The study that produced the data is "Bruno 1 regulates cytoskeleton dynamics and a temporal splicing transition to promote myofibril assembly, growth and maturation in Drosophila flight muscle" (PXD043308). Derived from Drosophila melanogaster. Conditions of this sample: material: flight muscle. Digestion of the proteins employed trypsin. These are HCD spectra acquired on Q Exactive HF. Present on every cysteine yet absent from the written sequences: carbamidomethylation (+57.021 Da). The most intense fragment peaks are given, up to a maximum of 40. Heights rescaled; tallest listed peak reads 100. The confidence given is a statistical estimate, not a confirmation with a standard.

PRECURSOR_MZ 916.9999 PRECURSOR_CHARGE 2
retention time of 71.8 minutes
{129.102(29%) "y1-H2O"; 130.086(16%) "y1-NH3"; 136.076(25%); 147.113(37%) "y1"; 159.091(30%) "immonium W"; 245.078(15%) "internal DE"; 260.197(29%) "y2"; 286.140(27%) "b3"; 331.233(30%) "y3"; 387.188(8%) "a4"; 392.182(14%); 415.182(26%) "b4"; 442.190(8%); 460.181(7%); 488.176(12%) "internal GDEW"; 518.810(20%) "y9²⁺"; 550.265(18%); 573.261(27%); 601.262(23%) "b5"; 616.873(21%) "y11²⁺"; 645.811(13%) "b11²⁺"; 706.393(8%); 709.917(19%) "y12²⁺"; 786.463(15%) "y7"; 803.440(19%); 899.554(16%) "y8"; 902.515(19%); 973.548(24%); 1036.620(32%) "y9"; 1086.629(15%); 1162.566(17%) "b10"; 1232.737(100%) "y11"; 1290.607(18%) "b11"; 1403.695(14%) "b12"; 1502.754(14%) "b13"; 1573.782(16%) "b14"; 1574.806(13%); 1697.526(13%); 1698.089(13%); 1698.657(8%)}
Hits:
  IGDEWPVHLDQLVALK (0.99)
Elemental formula: C85H133N21O24
Monoisotopic mass: 1831.9832 Da
Explained intensity: 72%
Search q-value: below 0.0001
Source protein: Glycogen phosphorylase (Glyp, Q9XTL9)
Taxon: Drosophila melanogaster
Measured neutral mass: 1831.985 Da
Residues the ladder does not order: I1-D3, P6-V7